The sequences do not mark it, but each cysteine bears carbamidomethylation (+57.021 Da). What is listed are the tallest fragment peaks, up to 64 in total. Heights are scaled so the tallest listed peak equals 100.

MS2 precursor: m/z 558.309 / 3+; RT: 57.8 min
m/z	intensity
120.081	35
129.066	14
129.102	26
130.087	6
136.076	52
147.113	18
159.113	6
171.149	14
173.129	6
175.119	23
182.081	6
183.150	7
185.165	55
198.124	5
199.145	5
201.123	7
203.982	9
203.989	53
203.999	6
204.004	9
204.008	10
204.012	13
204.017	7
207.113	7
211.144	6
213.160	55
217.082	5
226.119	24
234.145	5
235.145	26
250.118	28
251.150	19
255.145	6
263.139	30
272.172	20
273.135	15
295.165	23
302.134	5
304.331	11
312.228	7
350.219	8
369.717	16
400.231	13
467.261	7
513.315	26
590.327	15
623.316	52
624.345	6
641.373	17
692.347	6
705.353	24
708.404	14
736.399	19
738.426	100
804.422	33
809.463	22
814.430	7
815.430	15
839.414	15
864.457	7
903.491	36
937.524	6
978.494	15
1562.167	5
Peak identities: {"y_6": 738.426, "b_6": 623.316, "y_4": 513.315, "y_1": 175.119, "y_7": 809.463, "y_2": 272.172, "b_7": 736.399, "b_2": 251.150, "y_5": 641.373, "y_6^2": 369.717, "a_7": 708.404, "y_3": 400.231, "b_3": 350.219, "internal-PQLQ": 467.261, "b_8": 864.457, "y_8": 937.524, "y_2-NH3": 255.145, "y_5-NH3": 624.345}
Candidates, best first:
1. IHVTDGLQAPQLQPR	confident, 99%
Chemical formula: C73H121N23O22
Theoretical neutral mass: 1671.9057 Da
Bond coverage: 11 of 14
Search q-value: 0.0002
Order not fixed by the main ion series: I1-H2, T4-G6

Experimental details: The protease here was trypsin. Which instrument? Q Exactive.